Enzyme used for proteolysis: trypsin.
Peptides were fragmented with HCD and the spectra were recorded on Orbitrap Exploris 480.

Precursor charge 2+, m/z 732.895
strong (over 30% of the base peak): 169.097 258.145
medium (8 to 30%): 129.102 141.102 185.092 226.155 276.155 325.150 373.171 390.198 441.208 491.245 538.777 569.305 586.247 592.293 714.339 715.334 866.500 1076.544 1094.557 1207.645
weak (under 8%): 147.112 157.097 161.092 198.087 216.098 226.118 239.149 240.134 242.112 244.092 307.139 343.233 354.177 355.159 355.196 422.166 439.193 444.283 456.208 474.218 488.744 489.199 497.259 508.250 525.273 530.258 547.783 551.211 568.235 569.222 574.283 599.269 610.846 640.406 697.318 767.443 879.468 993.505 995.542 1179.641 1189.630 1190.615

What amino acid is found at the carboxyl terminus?
Alanine, symbol A.

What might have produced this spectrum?
SPQQKPAAANTIPAA - 99%

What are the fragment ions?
{"y3": 258.145, "b11-H2O^2": 538.777, "b12": 1207.645, "b5": 569.305, "b11": 1094.557, "b11-H2O": 1076.544, "b4": 441.208, "b2": 185.092, "b11^2": 547.783, "b9": 879.468, "y3-H2O": 240.134, "a2": 157.097, "b12-NH3": 1190.615, "b12-H2O": 1189.630, "b10^2": 497.259, "a12": 1179.641, "y2": 161.092, "b10-NH3^2": 488.744, "b10": 993.505, "int(PQQ)": 354.177}

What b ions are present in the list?
b2, b4, b5, b9, b10, b11 and b12.

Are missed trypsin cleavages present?
The peptide contains none.